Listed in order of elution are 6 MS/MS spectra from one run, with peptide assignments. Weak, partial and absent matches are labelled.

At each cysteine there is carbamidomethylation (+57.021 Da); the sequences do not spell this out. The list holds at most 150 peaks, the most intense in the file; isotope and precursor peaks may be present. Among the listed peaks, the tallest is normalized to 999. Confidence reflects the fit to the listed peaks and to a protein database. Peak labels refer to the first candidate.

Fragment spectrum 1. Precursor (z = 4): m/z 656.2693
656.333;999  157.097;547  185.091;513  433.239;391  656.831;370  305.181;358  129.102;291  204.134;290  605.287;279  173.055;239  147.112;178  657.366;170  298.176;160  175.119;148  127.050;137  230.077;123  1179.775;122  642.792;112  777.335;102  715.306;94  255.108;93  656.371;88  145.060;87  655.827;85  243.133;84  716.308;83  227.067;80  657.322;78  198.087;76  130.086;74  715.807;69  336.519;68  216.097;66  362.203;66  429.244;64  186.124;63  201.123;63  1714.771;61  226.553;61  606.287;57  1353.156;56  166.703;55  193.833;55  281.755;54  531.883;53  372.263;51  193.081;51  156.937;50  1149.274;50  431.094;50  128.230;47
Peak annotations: y1 at 147.112 | y2 at 204.134 | y3 at 305.181 | y5 at 433.239 | y7 at 605.287 | y9 at 777.335 | b2 at 185.091 | b3 at 298.176 | b12^2 at 715.306 | y1-H2O at 129.102 | y1-NH3 at 130.086 | y2-H2O at 186.124 | a2 at 157.097 | internal DG-CO at 145.060 | internal DG at 173.055 | internal GDG at 230.077 | internal LE at 243.133 | y7 isotope at 606.287 | b12^2 isotope at 715.807 | b12^2 2nd isotope at 716.308
Candidates, best first:
- [Delta:H(2)C(2)]-SALEDKERDEDDEDGDGDGDGATGK	about even, 40%

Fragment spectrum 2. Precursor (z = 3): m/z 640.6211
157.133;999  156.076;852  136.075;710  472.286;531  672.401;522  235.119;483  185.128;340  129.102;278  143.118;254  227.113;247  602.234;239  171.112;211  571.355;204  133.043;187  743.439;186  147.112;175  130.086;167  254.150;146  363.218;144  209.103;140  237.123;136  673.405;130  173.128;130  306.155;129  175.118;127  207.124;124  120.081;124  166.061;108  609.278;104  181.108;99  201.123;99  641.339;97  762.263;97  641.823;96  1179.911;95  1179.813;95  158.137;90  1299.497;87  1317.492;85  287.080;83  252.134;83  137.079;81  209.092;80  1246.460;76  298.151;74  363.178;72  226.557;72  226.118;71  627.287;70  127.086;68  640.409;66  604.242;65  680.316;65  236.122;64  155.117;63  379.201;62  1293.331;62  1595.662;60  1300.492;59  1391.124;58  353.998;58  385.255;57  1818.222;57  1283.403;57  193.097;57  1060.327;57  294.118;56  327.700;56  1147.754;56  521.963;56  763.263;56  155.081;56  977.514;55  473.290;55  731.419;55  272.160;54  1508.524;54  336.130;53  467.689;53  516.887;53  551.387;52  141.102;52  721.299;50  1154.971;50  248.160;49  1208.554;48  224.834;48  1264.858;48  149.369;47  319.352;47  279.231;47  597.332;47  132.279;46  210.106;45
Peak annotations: y1 at 156.076 | y2 at 227.113 | y3 at 298.151 | y6 at 602.234 | y7 at 762.263 | y11 at 1246.460 | y12 at 1317.492 | b2 at 185.128 | b8 at 731.419 | y2-H2O at 209.103 | b10-H2O at 977.514 | a2 at 157.133 | internal APH at 306.155 | internal PHAG at 363.178 | internal PHAGYT at 627.287 | imm. C(cam) at 133.043 | imm. Y at 136.075 | imm. Y isotope at 137.079 | a2 isotope at 158.137 | y2-H2O isotope at 210.106 | y7 isotope at 763.263
Candidates, best first:
- AIIAPHAGYTYCGSCAAH	almost certain, 99%
Modifications: only the fixed ones | Cleavages seen: 9 of 17

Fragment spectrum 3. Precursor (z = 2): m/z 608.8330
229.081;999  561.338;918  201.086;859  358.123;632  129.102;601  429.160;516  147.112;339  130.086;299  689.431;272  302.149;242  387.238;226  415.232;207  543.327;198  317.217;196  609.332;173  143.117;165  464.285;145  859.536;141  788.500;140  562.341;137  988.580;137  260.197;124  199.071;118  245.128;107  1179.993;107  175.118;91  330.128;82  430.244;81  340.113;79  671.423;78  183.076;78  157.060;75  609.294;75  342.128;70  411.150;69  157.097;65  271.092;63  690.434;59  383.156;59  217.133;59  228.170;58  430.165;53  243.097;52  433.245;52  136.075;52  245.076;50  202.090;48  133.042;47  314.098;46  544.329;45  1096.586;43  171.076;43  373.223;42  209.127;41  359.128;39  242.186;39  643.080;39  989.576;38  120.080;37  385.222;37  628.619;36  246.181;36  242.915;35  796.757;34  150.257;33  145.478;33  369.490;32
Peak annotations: y1 at 147.112 | y2 at 260.197 | y3 at 317.217 | y4 at 464.285 | y5 at 561.338 | y6 at 689.431 | y7 at 788.500 | y8 at 859.536 | y9 at 988.580 | b2 at 229.081 | b3 at 358.123 | b4 at 429.160 | y1-H2O at 129.102 | y1-NH3 at 130.086 | y2-H2O at 242.186 | b3-H2O at 340.113 | b4-H2O at 411.150 | a2 at 201.086 | a3 at 330.128 | internal PF-CO at 217.133 | internal VK at 228.170 | internal DE at 245.076 | internal PF at 245.128 | internal PFG at 302.149 | internal KPF at 373.223 | internal PFGL at 415.232 | internal KPFG at 430.244 | imm. F at 120.080 | a2 isotope at 202.090 | b3 isotope at 359.128 | b4 isotope at 430.165 | y5 isotope at 562.341 | y6 isotope at 690.434 | y9 isotope at 989.576
Candidates, best first:
- [Delta:H(2)C(2)]-SDEAVKPFGLK	highly likely, 90%
Modifications: an acetaldehyde adduct on the N-terminus | Cleavages seen: 9 of 10

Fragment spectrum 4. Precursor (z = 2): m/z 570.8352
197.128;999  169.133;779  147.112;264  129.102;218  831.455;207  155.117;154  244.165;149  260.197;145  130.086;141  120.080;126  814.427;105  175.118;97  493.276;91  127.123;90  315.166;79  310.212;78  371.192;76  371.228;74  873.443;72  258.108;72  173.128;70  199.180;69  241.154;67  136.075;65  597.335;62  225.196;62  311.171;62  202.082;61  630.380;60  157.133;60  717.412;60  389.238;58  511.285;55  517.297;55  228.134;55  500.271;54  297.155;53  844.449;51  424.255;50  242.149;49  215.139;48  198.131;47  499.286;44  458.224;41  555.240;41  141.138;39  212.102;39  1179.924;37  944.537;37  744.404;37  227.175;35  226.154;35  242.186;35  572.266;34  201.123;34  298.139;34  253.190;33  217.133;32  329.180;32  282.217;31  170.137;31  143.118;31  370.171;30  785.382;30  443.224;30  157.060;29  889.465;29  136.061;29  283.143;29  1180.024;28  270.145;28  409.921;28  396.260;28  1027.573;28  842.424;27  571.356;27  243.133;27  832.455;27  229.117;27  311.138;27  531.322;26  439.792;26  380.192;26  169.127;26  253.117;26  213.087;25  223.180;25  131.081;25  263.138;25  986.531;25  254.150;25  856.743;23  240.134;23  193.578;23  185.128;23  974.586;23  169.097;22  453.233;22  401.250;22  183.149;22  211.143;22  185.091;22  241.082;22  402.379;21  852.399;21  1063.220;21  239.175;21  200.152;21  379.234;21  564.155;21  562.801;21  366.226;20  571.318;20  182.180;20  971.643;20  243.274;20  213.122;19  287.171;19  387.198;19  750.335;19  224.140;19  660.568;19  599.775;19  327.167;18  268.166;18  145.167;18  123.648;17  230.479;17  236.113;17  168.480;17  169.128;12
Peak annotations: y1 at 147.112 | y2 at 260.197 | y3 at 389.238 | y4 at 517.297 | y5 at 630.380 | y6 at 717.412 | y7 at 831.455 | y8 at 944.537 | b2 at 197.128 | b3 at 310.212 | b4 at 424.255 | b5 at 511.285 | y1-H2O at 129.102 | y1-NH3 at 130.086 | y2-H2O at 242.186 | y3-H2O at 371.228 | y4-H2O at 499.286 | y4-NH3 at 500.271 | y7-NH3 at 814.427 | b5-H2O at 493.276 | a2 at 169.133 | a3 at 282.217 | a4 at 396.260 | internal SL-CO at 173.128 | internal SL at 201.123 | internal NS at 202.082 | internal EL-CO at 215.139 | internal IN at 228.134 | internal LQ at 242.149 | internal EL at 243.133 | internal QE at 258.108 | internal INS-H2O at 297.155 | internal SLQ-H2O at 311.171 | internal INS at 315.166 | internal SLQ at 329.180 | internal LQE at 371.192 | internal NSLQ at 443.224 | internal SLQE at 458.224 | a2 isotope at 170.137 | b2 isotope at 198.131 | y7 isotope at 832.455
Candidates, best first:
- [Delta:H(2)C(2)]-LGINSLQELK	highly likely, 85%
Modifications: an acetaldehyde adduct on the N-terminus | Cleavages seen: 8 of 9

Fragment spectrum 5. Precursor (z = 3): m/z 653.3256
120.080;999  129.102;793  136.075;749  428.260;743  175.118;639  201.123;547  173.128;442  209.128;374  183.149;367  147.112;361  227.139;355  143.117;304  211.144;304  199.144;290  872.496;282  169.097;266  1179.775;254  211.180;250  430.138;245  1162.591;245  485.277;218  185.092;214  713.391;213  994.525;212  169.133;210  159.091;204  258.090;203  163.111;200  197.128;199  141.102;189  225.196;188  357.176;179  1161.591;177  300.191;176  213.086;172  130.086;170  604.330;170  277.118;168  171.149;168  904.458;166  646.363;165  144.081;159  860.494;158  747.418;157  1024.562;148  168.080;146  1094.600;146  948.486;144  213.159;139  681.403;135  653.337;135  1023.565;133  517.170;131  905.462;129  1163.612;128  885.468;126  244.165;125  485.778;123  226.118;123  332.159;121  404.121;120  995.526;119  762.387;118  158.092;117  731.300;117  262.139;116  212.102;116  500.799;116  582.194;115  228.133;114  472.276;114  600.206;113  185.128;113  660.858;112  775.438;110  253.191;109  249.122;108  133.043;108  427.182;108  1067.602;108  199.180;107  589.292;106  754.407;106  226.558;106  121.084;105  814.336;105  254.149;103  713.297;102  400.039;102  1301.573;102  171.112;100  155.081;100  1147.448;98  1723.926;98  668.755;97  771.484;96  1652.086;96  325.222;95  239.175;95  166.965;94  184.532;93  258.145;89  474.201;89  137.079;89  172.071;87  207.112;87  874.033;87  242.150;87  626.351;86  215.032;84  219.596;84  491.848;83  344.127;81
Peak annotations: y1 at 175.118 | y4 at 428.260 | y7 at 713.391 | y9 at 885.468 | b2 at 258.090 | b4 at 430.138 | b5 at 517.170 | b7 at 731.300 | y1-NH3 at 158.092 | b6-H2O at 600.206 | b8-H2O at 814.336 | imm. C(cam) at 133.043
Candidates, best first:
- [Delta:H(2)C(2)]-ACGDSTLTQITAGLDPVGR	about even, 40%

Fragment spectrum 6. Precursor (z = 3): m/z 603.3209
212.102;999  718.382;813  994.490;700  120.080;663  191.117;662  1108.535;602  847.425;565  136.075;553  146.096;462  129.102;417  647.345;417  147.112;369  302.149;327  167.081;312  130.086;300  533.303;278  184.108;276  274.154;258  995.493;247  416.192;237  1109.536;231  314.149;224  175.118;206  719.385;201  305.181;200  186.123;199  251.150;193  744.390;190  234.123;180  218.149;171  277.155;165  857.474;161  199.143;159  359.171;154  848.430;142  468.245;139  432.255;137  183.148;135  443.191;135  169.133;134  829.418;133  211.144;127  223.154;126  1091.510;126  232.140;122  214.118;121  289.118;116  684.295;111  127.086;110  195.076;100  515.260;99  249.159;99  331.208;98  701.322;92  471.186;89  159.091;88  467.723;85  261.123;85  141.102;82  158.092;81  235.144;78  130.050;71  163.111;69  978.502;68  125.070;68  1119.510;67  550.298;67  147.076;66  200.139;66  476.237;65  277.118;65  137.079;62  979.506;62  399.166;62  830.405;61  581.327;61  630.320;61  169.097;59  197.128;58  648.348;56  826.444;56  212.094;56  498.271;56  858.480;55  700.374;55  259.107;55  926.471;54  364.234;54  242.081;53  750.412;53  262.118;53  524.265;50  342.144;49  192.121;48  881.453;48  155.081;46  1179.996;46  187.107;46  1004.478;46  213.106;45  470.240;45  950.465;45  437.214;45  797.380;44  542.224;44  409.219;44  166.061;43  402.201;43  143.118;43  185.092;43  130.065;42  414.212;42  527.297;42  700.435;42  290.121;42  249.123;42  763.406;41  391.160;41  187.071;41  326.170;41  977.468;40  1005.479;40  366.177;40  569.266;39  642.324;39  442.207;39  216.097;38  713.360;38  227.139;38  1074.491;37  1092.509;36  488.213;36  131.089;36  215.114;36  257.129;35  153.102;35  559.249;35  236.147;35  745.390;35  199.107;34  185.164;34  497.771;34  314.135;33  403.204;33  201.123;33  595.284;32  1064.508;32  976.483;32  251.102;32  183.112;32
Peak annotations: y1 at 147.112 | y2 at 218.149 | y3 at 305.181 | y4 at 468.245 | y5 at 581.327 | y6 at 744.390 | y7 at 857.474 | y8^2 at 497.771 | y11^2 at 647.345 | b2 at 302.149 | b3 at 416.192 | b4 at 515.260 | b6 at 701.322 | b8^2 at 476.237 | y1-H2O at 129.102 | y1-NH3 at 130.086 | y2-H2O at 200.139 | y2-NH3 at 201.123 | b3-NH3 at 399.166 | b5-NH3 at 569.266 | b6-NH3 at 684.295 | b7-NH3 at 797.380 | b8-NH3^2 at 467.723 | b9-NH3^2 at 524.265 | a1 at 146.096 | a2 at 274.154 | internal LHL at 364.234 | internal DLH at 366.177 | internal HLY at 414.212 | internal ADLH at 437.214 | internal LHLY at 527.297 | imm. F at 120.080 | imm. Y at 136.075 | y1-NH3 isotope at 131.089 | imm. Y isotope at 137.079 | y6 isotope at 745.390 | y7 isotope at 858.480
Candidates, best first:
- [Delta:H(2)C(2)]-FQNVADLHLYLYSAK	highly likely, 85%
Modifications: an acetaldehyde adduct on the N-terminus | Cleavages seen: 12 of 14

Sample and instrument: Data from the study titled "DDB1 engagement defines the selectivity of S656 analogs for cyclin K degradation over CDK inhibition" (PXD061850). organism=Homo sapiens. Sample details: strain: OCI-AML5; material: cells. The proteins were cleaved with trypsin. Spectra were acquired by HCD fragmentation; the instrument was Q Exactive HF.